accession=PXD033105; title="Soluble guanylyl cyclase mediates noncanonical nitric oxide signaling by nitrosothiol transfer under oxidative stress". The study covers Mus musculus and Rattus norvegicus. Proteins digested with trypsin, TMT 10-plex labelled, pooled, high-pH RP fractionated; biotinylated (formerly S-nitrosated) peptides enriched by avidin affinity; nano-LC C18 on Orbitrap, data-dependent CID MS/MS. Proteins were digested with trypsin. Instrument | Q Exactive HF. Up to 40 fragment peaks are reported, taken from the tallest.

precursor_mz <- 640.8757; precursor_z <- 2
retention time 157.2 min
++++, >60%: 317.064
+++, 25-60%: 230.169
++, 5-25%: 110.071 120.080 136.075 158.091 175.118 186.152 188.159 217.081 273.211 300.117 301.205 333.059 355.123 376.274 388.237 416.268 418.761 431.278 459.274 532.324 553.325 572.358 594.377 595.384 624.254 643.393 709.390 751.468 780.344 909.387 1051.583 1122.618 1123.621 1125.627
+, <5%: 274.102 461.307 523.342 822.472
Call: [+229.1629]-ASALAC[+45.9877]LK[+229.1629] [firm]
Formula: C50[13C]8H103N11[15N]2O14S2; Theoretical neutral mass: 1279.7398 Da; Intensity explained: 33%; Bond coverage: 6 of 7; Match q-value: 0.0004; Order taken from the database: C6-L7
Identified fragments:
ion	m/z
whole tag	230.169
a1	273.211
b1	301.205
y1	376.274
b2	388.237
a3	431.278
b3	459.274
b4	572.358
b5	643.393
y4	709.390
y5	822.472